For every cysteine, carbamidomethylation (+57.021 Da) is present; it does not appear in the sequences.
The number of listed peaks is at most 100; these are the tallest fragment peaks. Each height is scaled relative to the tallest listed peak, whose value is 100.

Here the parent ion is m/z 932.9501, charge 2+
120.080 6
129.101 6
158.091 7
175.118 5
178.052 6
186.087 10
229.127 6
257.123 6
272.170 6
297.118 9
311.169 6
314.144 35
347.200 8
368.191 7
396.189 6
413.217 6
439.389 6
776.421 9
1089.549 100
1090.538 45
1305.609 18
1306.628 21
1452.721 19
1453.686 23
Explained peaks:
mz,ion
175.118,y1
347.200,y3
776.421,y8
1089.549,y11
1305.609,y13
186.087,b2
257.123,b3
314.144,b4
413.217,b5
297.118,b4-NH3
396.189,b5-NH3
158.091,a2
229.127,a3
120.080,Imm-F
Hits:
- NAAGVFSEPSESTGAITAR	secure
Molecular formula: C78H125N23O30
Calculated mass: 1863.8963 Da
Error: -5.7 ppm
Bond coverage: 9 of 18
Stretches of unproven order: N1-A2, S7-E8, P9-E11, S12-I16, T17-A18

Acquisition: Species in the dataset: Homo sapiens and Mus musculus. The sample: material: iPSC-derived cardiomyocytes; time: day 40 of differentiation; extract: mitochondria-enriched protein extract. Digestion of the proteins employed trypsin. Which instrument? Q Exactive.